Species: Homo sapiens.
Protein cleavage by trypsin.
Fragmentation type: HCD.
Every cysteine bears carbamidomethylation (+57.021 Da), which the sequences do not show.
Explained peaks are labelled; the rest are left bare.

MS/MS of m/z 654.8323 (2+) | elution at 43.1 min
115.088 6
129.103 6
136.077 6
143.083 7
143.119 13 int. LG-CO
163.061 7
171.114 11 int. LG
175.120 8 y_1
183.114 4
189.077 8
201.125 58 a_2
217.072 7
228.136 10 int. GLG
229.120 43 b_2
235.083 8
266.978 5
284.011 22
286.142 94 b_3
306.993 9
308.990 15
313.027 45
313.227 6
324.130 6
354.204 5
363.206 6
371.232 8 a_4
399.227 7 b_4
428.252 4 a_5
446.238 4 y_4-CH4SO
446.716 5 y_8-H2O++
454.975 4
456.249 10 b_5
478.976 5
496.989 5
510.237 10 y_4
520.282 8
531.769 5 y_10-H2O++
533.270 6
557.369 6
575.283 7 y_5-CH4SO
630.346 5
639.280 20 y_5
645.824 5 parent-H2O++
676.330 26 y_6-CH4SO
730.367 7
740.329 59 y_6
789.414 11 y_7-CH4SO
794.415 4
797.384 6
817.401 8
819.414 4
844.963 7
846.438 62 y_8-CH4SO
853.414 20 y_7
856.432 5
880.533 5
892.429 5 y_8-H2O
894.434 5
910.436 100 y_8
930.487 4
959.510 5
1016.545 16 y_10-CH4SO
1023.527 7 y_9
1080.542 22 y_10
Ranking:
#1 DLGLGLTEM(ox)STR: almost certain
Chemical formula: C53H93N15O21S
Intensity explained: 70%
Bond coverage: 8 of 11
Protein match: Protocadherin beta-16 (PCDHB16, Q9NRJ7)
Residues: 51-62
Taxon: Homo sapiens
Stretches of unproven order: D1-L2, M9-T11